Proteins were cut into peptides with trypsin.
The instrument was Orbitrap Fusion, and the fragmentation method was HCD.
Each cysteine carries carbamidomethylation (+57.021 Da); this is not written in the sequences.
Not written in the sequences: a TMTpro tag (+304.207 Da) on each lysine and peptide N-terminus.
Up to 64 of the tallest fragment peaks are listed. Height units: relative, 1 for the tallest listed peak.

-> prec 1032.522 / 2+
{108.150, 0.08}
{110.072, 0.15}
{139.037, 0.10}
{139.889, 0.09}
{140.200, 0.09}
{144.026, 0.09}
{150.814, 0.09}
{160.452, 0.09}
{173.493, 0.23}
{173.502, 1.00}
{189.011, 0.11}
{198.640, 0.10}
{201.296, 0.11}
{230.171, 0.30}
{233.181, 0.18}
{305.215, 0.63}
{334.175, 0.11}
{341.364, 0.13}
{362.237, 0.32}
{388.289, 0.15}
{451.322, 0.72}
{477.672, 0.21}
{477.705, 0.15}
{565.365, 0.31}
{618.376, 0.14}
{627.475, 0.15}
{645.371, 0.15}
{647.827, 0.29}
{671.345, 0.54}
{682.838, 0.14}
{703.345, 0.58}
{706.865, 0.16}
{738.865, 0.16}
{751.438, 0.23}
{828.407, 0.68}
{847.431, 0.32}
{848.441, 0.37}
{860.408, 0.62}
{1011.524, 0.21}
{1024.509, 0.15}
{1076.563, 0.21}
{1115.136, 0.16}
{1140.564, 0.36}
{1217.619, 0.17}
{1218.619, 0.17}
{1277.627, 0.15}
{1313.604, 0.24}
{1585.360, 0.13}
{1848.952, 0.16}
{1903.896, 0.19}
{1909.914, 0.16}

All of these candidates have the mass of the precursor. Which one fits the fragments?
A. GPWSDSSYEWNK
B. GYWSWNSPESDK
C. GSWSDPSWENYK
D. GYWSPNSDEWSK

GPWSDSSYEWNK, listed as A. In terms of matched b and y ions, the counts are 7 for A, 2 for B, 2 for C and 2 for D.

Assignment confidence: very high
Fragment matches: y1 (451.32) | y2 (565.37) | y7 (1217.62) | b1 (362.24) | b3 (645.37) | b5 (847.43) | b9 (1313.60) | tag ion (305.22) | y7 13C (1218.62)